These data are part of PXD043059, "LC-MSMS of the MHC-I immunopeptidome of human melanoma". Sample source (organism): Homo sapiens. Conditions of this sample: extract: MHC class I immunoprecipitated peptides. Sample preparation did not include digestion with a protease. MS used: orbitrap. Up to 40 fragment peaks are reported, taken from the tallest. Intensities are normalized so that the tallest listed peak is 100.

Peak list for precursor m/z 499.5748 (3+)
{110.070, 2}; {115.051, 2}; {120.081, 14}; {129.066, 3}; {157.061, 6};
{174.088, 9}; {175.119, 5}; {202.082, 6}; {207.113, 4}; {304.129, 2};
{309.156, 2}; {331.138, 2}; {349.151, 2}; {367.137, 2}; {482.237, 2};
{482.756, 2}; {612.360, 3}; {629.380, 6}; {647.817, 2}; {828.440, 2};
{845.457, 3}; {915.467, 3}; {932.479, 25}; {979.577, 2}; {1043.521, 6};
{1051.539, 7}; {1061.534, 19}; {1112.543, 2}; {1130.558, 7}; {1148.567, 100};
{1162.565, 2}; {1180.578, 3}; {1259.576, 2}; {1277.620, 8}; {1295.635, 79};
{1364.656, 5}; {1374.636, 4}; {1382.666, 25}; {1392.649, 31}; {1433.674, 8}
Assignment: NSFSESSELGQRR
Probability: 99%
Also possible: n/a
Elemental formula: C60H97N21O24
Calculated mass: 1495.7015 Da
Precursor mass error: +0.7 ppm
Share of listed intensity explained: 72%
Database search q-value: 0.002
Protein match: Zinc finger matrin-type protein 3 (ZMAT3, Q9HA38)
Location: 183-195
Protein's organism: Homo sapiens
Peaks accounted for: 175.119 y1; 629.380 y5; 845.457 y7; 1061.534 y9; 1148.567 y10; 1295.635 y11; 1382.666 y12; 202.082 b2; 349.151 b3; 612.360 y5-NH3; 828.440 y7-NH3; 915.467 y8-NH3; 1043.521 y9-H2O; 1130.558 y10-H2O; 1277.620 y11-H2O; 1364.656 y12-H2O; 331.138 b3-H2O; 174.088 a2; 120.081 imm. F